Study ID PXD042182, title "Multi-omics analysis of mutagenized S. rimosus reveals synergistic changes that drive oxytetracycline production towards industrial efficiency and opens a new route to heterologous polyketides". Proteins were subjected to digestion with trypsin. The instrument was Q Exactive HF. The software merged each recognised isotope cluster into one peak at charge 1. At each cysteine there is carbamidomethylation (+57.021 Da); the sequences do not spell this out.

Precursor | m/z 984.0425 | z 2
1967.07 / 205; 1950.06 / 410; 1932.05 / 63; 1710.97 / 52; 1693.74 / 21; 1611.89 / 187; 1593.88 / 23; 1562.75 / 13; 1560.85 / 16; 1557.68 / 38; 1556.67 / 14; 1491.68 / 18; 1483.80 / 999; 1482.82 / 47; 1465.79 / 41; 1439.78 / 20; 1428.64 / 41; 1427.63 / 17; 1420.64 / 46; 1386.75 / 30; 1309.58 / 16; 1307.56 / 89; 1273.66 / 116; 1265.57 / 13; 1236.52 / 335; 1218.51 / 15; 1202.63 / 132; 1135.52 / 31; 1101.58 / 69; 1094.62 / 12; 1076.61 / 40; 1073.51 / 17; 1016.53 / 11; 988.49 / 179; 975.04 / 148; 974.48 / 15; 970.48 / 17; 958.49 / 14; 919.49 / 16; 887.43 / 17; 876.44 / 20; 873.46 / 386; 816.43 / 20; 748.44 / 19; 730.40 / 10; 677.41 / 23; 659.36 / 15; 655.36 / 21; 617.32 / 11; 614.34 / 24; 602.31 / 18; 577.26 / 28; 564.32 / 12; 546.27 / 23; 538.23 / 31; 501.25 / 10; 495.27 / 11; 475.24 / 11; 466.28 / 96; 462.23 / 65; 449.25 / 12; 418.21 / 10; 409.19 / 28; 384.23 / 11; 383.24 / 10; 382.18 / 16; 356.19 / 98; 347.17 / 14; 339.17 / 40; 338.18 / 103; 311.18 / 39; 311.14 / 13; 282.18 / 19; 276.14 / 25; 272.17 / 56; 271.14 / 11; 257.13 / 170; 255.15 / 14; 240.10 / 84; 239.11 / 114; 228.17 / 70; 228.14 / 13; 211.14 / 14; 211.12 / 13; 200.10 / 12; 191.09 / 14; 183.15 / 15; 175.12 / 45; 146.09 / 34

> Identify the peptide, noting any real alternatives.
QQVKPLATLN[+0.9840]GTLCAVPR (99%)

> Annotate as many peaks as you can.
mz,ion
175.12,y1
183.15,int(PL-CO)
211.14,int(PL)
228.14,int(QV)
228.17,int(VK)
239.11,b2-H2O
240.10,b2-NH3
255.15,y2-NH3
257.13,b2
272.17,y2
282.18,int(PLA)
338.18,b3-H2O
356.19,b3
466.28,b4-H2O
564.32,b5-NH3
602.31,y5
677.41,b6-NH3
748.44,b7-NH3
873.46,y8
970.48,y9-H2O
975.04,p-H2O++
988.49,y9
1076.61,b10-H2O
1094.62,b10
1101.58,y10
1202.63,y11
1273.66,y12
1386.75,y13
1465.79,y14-H2O
1483.80,y14
1593.88,y15-H2O
1611.89,y15
1710.97,y16

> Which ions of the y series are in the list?
y1, y2, y5, y8, y9, y10, y11, y12, y13, y14, y15 and y16.

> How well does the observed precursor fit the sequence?
The calculated m/z equals 984.0408; accordingly, the error equals +1.8 ppm.

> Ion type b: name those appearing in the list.
b2, b3 and b10.